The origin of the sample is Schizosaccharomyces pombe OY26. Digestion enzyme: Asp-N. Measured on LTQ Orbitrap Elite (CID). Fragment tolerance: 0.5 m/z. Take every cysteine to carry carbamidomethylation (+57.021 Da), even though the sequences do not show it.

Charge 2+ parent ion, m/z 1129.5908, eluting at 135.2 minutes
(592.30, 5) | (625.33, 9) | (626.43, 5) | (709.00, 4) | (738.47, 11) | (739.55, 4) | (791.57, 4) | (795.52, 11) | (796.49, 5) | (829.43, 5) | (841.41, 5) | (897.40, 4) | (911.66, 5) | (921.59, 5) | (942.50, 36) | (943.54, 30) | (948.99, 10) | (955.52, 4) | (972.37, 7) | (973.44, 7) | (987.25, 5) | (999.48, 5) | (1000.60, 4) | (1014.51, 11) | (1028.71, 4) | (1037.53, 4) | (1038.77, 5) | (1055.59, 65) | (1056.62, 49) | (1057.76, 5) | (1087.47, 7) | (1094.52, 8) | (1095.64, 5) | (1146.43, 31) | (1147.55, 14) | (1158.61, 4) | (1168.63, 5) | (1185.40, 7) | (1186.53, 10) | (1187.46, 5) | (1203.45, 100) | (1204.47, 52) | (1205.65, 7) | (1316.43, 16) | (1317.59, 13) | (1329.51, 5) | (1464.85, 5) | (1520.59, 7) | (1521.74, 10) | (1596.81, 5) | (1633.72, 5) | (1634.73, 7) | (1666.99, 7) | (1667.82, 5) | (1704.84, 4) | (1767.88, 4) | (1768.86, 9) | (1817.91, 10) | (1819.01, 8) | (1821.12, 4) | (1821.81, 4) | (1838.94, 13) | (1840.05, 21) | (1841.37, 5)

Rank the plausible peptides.
DLVILALGFLGPEEQATAGMNV (confidence 99%)

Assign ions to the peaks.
{"592.30": "y6", "1146.43": "y11", "1203.45": "y12", "1316.43": "y13", "1520.59": "y15", "1633.72": "y16", "1704.84": "y17", "1817.91": "y18", "625.33": "b6", "738.47": "b7", "795.52": "b8", "942.50": "b9", "1055.59": "b10", "1666.99": "b16", "1767.88": "b17", "1838.94": "b18", "1185.40": "y12-H2O", "1186.53": "y12-NH3", "1037.53": "b10-H2O", "1094.52": "b11-H2O", "626.43": "b6 13C", "739.55": "b7 13C", "796.49": "b8 13C", "1056.62": "b10 13C", "1147.55": "y11 13C", "1187.46": "y12-NH3 13C", "1204.47": "y12 13C", "1317.59": "y13 13C", "1667.82": "b16 13C", "1819.01": "y18 13C"}

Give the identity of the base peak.
The peak at m/z 1203.45 is the ion y12, which here means the last 12 residues (GPEEQATAGMNV), charge 1+.

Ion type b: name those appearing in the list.
b6, b7, b8, b9, b10, b16, b17 and b18.